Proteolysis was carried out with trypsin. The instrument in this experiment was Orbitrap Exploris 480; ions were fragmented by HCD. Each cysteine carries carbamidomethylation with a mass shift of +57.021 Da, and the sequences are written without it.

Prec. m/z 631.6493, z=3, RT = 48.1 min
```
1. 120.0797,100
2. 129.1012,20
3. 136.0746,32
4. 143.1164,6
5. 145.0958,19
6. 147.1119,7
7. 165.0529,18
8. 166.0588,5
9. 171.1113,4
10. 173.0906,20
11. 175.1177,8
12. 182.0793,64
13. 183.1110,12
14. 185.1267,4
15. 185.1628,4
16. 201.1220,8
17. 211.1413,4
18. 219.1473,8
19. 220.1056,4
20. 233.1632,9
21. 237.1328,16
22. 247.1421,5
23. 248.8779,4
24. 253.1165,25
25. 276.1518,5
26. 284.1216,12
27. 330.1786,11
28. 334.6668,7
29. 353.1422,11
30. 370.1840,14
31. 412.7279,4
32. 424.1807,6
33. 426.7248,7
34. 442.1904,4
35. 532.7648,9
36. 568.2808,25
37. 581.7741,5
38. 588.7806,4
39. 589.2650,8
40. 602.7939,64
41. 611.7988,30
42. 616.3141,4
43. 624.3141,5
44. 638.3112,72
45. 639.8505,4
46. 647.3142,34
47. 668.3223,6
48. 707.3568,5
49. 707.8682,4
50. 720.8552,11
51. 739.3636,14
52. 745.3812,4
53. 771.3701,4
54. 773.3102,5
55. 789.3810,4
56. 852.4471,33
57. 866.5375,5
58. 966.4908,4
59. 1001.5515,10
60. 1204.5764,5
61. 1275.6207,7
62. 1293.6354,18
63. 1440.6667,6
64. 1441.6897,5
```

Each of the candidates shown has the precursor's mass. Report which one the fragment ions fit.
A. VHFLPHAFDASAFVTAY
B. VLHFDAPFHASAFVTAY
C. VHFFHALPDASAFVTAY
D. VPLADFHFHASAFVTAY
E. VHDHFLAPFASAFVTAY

C
Matched b and y ions stand at 9 for A, 8 for B, 15 for C, 8 for D and 9 for E.

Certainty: very high
Marked peaks:
| m/z | ion |
|---|---|
| 120.08 | F immonium |
| 136.07 | Y immonium |
| 145.10 | internal TA-CO |
| 173.09 | internal TA |
| 182.08 | y1 |
| 183.11 | internal VT-H2O |
| 185.13 | internal AL |
| 201.12 | internal VT |
| 211.14 | internal LP |
| 219.15 | internal FV-CO |
| 237.13 | b2 |
| 247.14 | internal FV |
| 253.12 | y2 |
| 284.12 | internal PDA |
| 334.67 | b5++ |
| 370.18 | b6++ |
| 426.72 | b7++ |
| 442.19 | internal PDASA |
| 532.76 | b9++ |
| 568.28 | b10++ |
| 602.79 | b11-H2O++ |
| 611.80 | b11++ |
| 638.31 | b12-H2O++ |
| 647.31 | b12++ |
| 668.32 | b5 |
| 720.86 | b13++ |
| 739.36 | b6 |
| 852.45 | b7 |
| 1204.58 | b11-H2O |
| 1275.62 | b12-H2O |
| 1293.64 | b12 |